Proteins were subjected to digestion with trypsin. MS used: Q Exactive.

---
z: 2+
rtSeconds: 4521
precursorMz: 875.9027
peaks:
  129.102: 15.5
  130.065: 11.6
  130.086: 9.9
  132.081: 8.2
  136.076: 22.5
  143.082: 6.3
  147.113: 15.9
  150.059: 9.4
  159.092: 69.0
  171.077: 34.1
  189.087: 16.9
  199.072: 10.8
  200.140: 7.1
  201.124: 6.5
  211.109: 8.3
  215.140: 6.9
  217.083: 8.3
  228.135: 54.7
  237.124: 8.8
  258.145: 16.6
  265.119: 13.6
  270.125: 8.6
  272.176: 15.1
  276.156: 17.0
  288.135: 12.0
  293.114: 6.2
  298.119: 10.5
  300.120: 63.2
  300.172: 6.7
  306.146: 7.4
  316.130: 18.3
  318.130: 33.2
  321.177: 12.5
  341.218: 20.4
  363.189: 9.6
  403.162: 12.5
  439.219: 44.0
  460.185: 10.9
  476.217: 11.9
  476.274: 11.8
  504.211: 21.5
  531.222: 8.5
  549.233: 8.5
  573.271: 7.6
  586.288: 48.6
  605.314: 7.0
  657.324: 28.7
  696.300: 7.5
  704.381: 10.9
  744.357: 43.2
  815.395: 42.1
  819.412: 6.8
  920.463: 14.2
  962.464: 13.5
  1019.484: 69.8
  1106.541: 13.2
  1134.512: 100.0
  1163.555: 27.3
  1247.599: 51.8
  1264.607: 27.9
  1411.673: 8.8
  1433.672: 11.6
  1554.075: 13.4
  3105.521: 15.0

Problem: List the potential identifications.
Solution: TSEWLDGFASAFYEK (confidence 99%)

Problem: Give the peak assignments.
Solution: 147.113 = y(1); 276.156 = y(2); 439.219 = y(3); 586.288 = y(4); 657.324 = y(5); 744.357 = y(6); 815.395 = y(7); 962.464 = y(8); 1019.484 = y(9); 1134.512 = y(10); 1247.599 = y(11); 1433.672 = y(12); 189.087 = b(2); 318.130 = b(3); 504.211 = b(4); 129.102 = y(1)-H2O; 130.086 = y(1)-NH3; 258.145 = y(2)-H2O; 171.077 = b(2)-H2O; 300.120 = b(3)-H2O; 476.217 = a(4); 199.072 = internal SE-H2O; 217.083 = internal SE; 265.119 = internal YE-CO; 272.176 = internal WL-CO; 288.135 = internal EW-CO; 293.114 = internal YE; 298.119 = internal EW-H2O; 300.172 = internal WL; 306.146 = internal FAS; 316.130 = internal EW; 403.162 = internal SEW; 136.076 = immonium Y; 159.092 = immonium W
Likely co-fragmented peptide: LNLFTGWTDVELSEK, charge 2, m/z 876.45; its peaks: 228.135 = b(2); 341.218 = b(3); 363.189 = y(3); 476.274 = y(4); 605.314 = y(5); 704.381 = y(6); 819.412 = y(7); 920.463 = y(8); 1106.541 = y(9); 1163.555 = y(10); 1264.607 = y(11); 1411.673 = y(12)